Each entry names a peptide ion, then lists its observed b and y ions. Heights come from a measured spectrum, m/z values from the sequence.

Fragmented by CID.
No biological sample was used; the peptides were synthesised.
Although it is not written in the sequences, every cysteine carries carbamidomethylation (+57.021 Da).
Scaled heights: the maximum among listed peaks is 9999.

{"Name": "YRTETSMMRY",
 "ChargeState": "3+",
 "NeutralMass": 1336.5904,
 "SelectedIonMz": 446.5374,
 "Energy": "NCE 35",
 "mass_to_charge": [182.08,211.11,235.12,275.63,300.64,320.17,326.16,338.18,344.15,369.67,394.68,421.22,435.19,469.22,500.71,509.72,550.26,578.77,587.77,600.26,651.31,687.30,738.34,788.34,869.38],
 "intensity": [1090,107,296,156,1716,113,1319,725,1224,1534,670,667,9999,4560,271,154,610,1238,239,2729,1085,911,847,99,107],
 "ion": ["y_1+","b_3++","y_3++","b_4++","y_4++","b_2+","b_5++","y_2+","y_5++","b_6++","y_6++","b_3+","b_7++","y_3+","b_8++","y_8++","b_4+","b_9++","y_9++","y_4+","b_5+","y_5+","b_6+","y_6+","b_7+"]}

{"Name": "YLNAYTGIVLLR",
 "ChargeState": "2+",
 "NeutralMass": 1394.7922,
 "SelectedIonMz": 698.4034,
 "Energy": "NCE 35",
 "mass_to_charge": [277.15,288.20,391.20,401.29,462.23,467.79,500.36,503.31,560.33,613.44,616.87,625.30,670.46,726.35,771.51,783.37,896.45,934.57,995.52,1005.61,1108.60,1119.65,1221.69,1232.74],
 "intensity": [1494,1082,1847,2876,2942,102,3711,44,1276,1367,402,3608,6703,1794,9574,344,1400,9999,1457,3086,1144,6733,1062,139],
 "ion": ["b_2+","y_2+","b_3+","y_3+","b_4+","y_8++","y_4+","y_9++","y_10++","y_5+","y_11++","b_5+","y_6+","b_6+","y_7+","b_7+","b_8+","y_8+","b_9+","y_9+","b_10+","y_10+","b_11+","y_11+"]}

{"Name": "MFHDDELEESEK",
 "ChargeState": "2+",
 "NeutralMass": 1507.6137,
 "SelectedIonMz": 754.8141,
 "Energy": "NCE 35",
 "mass_to_charge": [276.16,279.12,363.19,388.14,416.18,432.20,444.68,492.23,509.20,531.20,547.23,573.72,615.76,617.24,621.27,646.23,681.76,689.29,734.36,775.27,863.40,888.36,978.43,1017.40,1093.45,1146.44,1230.51,1233.47,1362.52,1377.58],
 "intensity": [47,67,363,9,623,5,9,435,43,348,5,43,9999,240,381,315,38,1197,406,301,470,357,1157,470,2313,438,803,142,283,96],
 "ion": ["y_2+","b_2+","y_3+","b_6++","b_3+","y_7++","b_7++","y_4+","b_8++","b_4+","y_9++","b_9++","y_10++","b_10++","y_5+","b_5+","b_11++","y_11++","y_6+","b_6+","y_7+","b_7+","y_8+","b_8+","y_9+","b_9+","y_10+","b_10+","b_11+","y_11+"]}

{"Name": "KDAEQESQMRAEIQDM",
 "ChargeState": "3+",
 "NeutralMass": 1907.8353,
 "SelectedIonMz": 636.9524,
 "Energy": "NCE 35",
 "mass_to_charge": [244.13,265.09,315.17,351.16,393.14,444.21,458.70,497.23,506.23,524.22,561.26,572.27,602.27,604.77,637.79,669.29,701.31,702.31,706.31,733.32,758.86,788.34,797.85,822.89,833.36,862.41,880.40,890.88,916.40,993.45,1047.44,1121.51,1208.54],
 "intensity": [156,1023,32,35,571,90,209,280,652,164,304,287,678,3225,4,62,134,2027,171,95,4187,80,60,9999,71,93,6323,274,69,101,29,7,3],
 "ion": ["b_2+","y_2+","b_3+","b_6++","y_3+","b_4+","b_8++","y_8++","y_4+","b_9++","y_9++","b_5+","b_10++","y_10++","b_11++","y_11++","b_6+","b_12++","y_6+","y_12++","b_13++","b_7+","y_13++","b_14++","y_14++","y_7+","b_15++","y_15++","b_8+","y_8+","b_9+","y_9+","y_10+"]}

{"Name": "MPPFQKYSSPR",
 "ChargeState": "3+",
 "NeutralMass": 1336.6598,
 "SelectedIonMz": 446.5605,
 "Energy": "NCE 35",
 "mass_to_charge": [175.12,180.11,223.62,229.10,272.17,305.15,326.15,359.20,369.20,433.23,446.24,446.72,473.22,490.24,506.76,533.75,555.29,601.28,603.82,609.30,729.38,737.39,865.45,892.44,979.47,1012.52,1109.57],
 "intensity": [66,5,45,785,117,312,83,241,113,265,24,24,68,100,319,49,9999,188,9228,413,188,69,56,3,1,2,3],
 "ion": ["y_1+","y_3++","y_4++","b_2+","y_2+","y_5++","b_3+","y_3+","y_6++","y_7++","y_4+","b_7++","b_4+","b_8++","y_8++","b_9++","y_9++","b_5+","y_10++","y_5+","b_6+","y_6+","y_7+","b_7+","b_8+","y_8+","y_9+"]}